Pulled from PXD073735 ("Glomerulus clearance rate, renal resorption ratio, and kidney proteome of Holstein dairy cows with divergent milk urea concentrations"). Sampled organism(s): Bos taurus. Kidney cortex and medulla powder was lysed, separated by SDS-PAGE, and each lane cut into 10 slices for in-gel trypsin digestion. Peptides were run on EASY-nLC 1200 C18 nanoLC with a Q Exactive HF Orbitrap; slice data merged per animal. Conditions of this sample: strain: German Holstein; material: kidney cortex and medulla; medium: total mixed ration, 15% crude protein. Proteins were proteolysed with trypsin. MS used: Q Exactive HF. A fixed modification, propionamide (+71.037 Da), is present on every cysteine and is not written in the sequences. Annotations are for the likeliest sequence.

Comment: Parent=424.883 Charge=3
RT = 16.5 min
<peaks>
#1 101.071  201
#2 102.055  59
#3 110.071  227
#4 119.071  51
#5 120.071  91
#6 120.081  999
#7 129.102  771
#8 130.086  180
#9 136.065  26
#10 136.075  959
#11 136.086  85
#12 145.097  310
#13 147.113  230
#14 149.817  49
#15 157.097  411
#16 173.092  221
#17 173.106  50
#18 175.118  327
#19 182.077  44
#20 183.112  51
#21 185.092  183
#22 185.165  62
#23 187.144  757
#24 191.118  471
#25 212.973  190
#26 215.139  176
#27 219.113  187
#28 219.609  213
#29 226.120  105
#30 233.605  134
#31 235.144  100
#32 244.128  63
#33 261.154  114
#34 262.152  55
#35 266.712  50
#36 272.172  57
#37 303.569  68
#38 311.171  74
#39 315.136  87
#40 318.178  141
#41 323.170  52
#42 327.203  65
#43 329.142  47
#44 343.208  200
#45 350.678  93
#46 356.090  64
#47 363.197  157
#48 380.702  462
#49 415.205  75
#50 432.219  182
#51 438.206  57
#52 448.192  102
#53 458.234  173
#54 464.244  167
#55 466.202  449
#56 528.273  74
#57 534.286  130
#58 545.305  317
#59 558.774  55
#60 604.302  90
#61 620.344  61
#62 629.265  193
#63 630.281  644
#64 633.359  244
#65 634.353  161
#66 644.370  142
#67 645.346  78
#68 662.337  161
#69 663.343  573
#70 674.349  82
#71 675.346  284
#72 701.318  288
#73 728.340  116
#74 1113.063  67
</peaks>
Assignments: 136.075 imm Y, 129.102 a1, 466.202 b4, 157.097 b1, 545.305 y5, 147.113 y1, 110.071 imm H, 629.265 b5, 432.219 y4, 130.086 y1-NH3, 644.370 y6, 318.178 y3, 233.605 b4^2, 728.340 b6, 261.154 y2, 448.192 b4-H2O, 315.136 b5^2, 528.273 y5-NH3, 327.203 internal VLN, 244.128 y2-NH3, 438.206 a4, 558.774 y10^2, 329.142 b3
Ranked matches:
1. [Formyl]-KGDHYVLNGNK (probable)
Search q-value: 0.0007
Observed mass: 1271.627 Da